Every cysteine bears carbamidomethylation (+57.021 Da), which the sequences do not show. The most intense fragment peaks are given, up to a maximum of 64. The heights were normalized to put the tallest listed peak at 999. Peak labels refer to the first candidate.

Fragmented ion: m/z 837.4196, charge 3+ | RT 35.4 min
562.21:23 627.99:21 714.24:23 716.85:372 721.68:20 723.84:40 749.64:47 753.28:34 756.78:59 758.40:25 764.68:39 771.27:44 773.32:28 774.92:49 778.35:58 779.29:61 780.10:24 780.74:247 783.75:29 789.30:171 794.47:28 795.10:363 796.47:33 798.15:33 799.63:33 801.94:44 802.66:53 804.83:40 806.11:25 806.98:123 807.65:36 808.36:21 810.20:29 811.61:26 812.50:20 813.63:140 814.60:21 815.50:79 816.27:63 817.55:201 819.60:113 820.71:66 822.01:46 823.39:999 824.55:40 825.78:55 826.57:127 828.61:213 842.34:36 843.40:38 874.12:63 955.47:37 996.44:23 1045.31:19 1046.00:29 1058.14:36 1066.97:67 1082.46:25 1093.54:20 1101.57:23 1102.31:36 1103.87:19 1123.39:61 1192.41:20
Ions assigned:
  842.34 y8
  955.47 y9 +I
  795.10 y20+++
Proposed sequence: KHIVERN[Deamidated]TEFYHIPTHSDASK [very low] or KHIVER[Deamidated]NTEFYHIPTHSDASK [very low]
Positional isomers that this scan does not fully resolve.

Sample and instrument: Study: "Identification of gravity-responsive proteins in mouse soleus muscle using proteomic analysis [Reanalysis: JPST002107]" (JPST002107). The sample was prepared from Mus musculus. Sample details: strain: C57BL/6J; material: soleus muscle; treatment: hindlimb unloading. Proteins were digested with trypsin. Note that the instrument was LTQ Orbitrap Elite. Fragment m/z values are accurate only to about 0.5.